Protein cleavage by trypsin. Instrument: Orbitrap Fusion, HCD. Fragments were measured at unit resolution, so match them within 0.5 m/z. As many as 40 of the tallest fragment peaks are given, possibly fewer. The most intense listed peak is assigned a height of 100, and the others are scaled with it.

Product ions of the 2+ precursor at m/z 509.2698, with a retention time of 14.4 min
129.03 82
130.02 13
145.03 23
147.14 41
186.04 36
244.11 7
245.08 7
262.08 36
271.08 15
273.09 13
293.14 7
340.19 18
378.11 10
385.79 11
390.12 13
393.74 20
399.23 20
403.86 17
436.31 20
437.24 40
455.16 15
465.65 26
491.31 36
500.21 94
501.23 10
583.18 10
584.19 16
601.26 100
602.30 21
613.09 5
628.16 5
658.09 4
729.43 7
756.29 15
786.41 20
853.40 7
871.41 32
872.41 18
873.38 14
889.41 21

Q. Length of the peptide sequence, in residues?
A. Residues: 10.

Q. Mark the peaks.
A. 147.14 = y1 | 262.08 = y2 | 390.12 = y3 | 601.26 = y5 | 729.43 = y6 | 786.41 = y7 | 393.74 = y7++ | 437.24 = y8++ | 465.65 = y9++ | 145.03 = b2 | 628.16 = b7 | 756.29 = b8 | 871.41 = b9 | 436.31 = b9++ | 129.03 = y1-H2O | 244.11 = y2-H2O | 584.19 = y5-NH3 | 271.08 = b4-H2O | 399.23 = b5-H2O | 853.40 = b9-H2O | 500.21 = parent-H2O++ | 602.30 = y5 isotope | 872.41 = b9 isotope

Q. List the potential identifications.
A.
1) SGSGKPNKDK, 99%

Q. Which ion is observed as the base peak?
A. The signal at m/z 601.26 is annotated y5: the last 5 residues (PNKDK), charge 1+.

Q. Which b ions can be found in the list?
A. b2, b7, b8 and b9.

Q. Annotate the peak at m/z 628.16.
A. m/z: 628.16 | Ion: b7 | Description: the first 7 residues (SGSGKPN), charge 1+

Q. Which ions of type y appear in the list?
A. y1, y2, y3, y5, y6, y7, y8 and y9.